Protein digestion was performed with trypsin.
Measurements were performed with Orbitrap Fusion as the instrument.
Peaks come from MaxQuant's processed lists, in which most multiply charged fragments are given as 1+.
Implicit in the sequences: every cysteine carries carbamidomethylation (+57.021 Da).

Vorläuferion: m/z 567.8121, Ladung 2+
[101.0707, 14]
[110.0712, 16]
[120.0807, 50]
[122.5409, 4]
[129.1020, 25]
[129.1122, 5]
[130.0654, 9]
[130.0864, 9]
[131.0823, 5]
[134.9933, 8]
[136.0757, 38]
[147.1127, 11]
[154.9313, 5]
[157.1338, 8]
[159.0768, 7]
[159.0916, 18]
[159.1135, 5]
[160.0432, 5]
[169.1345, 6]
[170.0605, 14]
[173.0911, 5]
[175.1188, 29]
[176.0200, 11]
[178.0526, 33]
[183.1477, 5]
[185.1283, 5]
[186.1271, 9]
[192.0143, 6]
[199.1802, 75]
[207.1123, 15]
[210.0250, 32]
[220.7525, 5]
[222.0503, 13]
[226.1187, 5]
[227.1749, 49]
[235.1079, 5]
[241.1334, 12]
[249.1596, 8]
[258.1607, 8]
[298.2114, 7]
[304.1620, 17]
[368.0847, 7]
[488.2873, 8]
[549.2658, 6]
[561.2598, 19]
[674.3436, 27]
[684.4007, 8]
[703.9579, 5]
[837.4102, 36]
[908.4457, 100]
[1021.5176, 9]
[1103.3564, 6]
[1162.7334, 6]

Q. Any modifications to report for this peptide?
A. No, none to report.

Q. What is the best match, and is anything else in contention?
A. LLAYLQEER (99%)

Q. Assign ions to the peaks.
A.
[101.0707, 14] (immonium Q)
[110.0712, 16] (?)
[120.0807, 50] (?)
[122.5409, 4] (?)
[129.1020, 25] (?)
[129.1122, 5] (immonium R)
[130.0654, 9] (?)
[130.0864, 9] (?)
[131.0823, 5] (?)
[134.9933, 8] (?)
[136.0757, 38] (immonium Y)
[147.1127, 11] (?)
[154.9313, 5] (?)
[157.1338, 8] (LA-CO internal)
[159.0768, 7] (?)
[159.0916, 18] (?)
[159.1135, 5] (?)
[160.0432, 5] (?)
[169.1345, 6] (?)
[170.0605, 14] (?)
[173.0911, 5] (?)
[175.1188, 29] (y1+)
[176.0200, 11] (?)
[178.0526, 33] (?)
[183.1477, 5] (?)
[185.1283, 5] (LA internal)
[186.1271, 9] (?)
[192.0143, 6] (?)
[199.1802, 75] (a2+)
[207.1123, 15] (AY-CO internal)
[210.0250, 32] (?)
[220.7525, 5] (?)
[222.0503, 13] (?)
[226.1187, 5] (?)
[227.1749, 49] (b2+)
[235.1079, 5] (AY internal)
[241.1334, 12] (?)
[249.1596, 8] (?)
[258.1607, 8] (?)
[298.2114, 7] (b3+)
[304.1620, 17] (y2+)
[368.0847, 7] (?)
[488.2873, 8] (?)
[549.2658, 6] (?)
[561.2598, 19] (y4+)
[674.3436, 27] (y5+)
[684.4007, 8] (b6-H2O+)
[703.9579, 5] (?)
[837.4102, 36] (y6+)
[908.4457, 100] (y7+)
[1021.5176, 9] (y8+)
[1103.3564, 6] (?)
[1162.7334, 6] (?)